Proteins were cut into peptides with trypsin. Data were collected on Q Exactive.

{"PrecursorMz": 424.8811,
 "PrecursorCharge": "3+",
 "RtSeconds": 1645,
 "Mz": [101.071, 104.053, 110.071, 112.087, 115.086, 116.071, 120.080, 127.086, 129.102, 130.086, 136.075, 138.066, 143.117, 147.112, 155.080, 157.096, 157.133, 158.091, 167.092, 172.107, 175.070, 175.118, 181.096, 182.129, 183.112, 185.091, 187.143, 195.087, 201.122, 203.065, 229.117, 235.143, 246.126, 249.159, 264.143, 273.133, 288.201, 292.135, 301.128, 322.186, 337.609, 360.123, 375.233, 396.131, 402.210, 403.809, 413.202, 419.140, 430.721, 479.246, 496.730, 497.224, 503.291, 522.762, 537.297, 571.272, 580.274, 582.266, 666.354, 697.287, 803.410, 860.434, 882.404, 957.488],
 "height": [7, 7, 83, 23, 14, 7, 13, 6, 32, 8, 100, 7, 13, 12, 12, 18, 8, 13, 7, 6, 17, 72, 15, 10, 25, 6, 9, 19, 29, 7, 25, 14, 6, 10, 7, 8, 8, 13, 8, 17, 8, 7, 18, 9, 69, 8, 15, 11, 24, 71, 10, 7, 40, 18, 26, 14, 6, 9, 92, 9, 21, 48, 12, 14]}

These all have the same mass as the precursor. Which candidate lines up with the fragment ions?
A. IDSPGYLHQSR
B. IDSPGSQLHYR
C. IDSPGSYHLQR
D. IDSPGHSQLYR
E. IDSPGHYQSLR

The peptide is IDSPGHYQSLR (E).

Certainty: 99%
Ion assignments:
* 175.118 = y1 +R
* 288.201 = y2 +L
* 375.233 = y3 +S
* 503.291 = y4 +Q
* 666.354 = y5 +Y
* 803.410 = y6 +H
* 402.210 = y6^2
* 860.434 = y7 +G
* 430.721 = y7^2
* 957.488 = y8 +P
* 479.246 = y8^2
* 522.762 = y9^2 +S
* 580.274 = y10^2 +D
* 229.117 = b2 +ID
* 413.202 = b4 +SP
* 158.091 = y1-17
* 571.272 = y10-18^2
* 201.122 = a2
* 127.086 = PG-28 internal
* 155.080 = PG internal
* 157.096 = SP-28 internal
* 167.092 = GH-28 internal
* 175.070 = DS-28 internal
* 185.091 = SP internal
* 195.087 = GH internal
* 203.065 = DS internal
* 273.133 = HY-28 internal
* 301.128 = HY internal
* 101.071 = imm. Q
* 110.071 = imm. H
* 112.087 = imm. R-17
* 136.075 = imm. Y